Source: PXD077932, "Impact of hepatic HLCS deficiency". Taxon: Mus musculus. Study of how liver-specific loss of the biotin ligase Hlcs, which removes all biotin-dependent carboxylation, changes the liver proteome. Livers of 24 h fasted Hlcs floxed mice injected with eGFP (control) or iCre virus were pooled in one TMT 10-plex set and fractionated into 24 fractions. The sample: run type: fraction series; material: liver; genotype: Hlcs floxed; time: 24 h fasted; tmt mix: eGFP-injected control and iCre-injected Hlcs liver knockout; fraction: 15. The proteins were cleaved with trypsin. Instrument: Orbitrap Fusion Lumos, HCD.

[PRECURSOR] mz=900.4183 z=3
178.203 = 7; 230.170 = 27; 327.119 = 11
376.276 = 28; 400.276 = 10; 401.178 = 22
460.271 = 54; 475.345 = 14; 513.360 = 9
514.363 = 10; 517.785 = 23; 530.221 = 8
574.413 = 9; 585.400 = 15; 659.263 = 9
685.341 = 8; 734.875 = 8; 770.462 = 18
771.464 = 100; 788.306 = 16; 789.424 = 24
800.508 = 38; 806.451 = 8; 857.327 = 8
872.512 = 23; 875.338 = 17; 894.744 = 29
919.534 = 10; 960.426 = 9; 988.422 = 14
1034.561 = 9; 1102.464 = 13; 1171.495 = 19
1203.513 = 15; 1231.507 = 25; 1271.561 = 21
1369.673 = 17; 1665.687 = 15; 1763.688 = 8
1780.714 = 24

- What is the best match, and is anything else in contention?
  REDEEESLNEVGYDDIGGC[+57.0215]RK[+229.1629] [0.99]

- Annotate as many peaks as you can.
  230.170 [whole tag], 376.276 [y1], 401.178 [b3], 460.271 [y6++], 514.363 [y2-H2O], 517.785 [y7++], 530.221 [b4], 659.263 [b5], 685.341 [y10++], 734.875 [y11++], 788.306 [b6], 789.424 [y5-NH3], 806.451 [y5], 857.327 [b7-H2O], 875.338 [b7], 894.744 [parent-NH3+++], 919.534 [y6], 960.426 [a8], 988.422 [b8], 1034.561 [y7], 1102.464 [b9], 1203.513 [a10], 1231.507 [b10], 1369.673 [y10], 1665.687 [b14], 1763.688 [b15-NH3], 1780.714 [b15]

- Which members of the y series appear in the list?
  y1, y5, y6, y7, y10 and y11.

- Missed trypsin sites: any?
  Uncut after R1 and R20; total 2.

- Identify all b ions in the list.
  b3, b4, b5, b6, b7, b8, b9, b10, b14 and b15.

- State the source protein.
  Transitional endoplasmic reticulum ATPase (Vcp, Q01853), residues 191 to 211.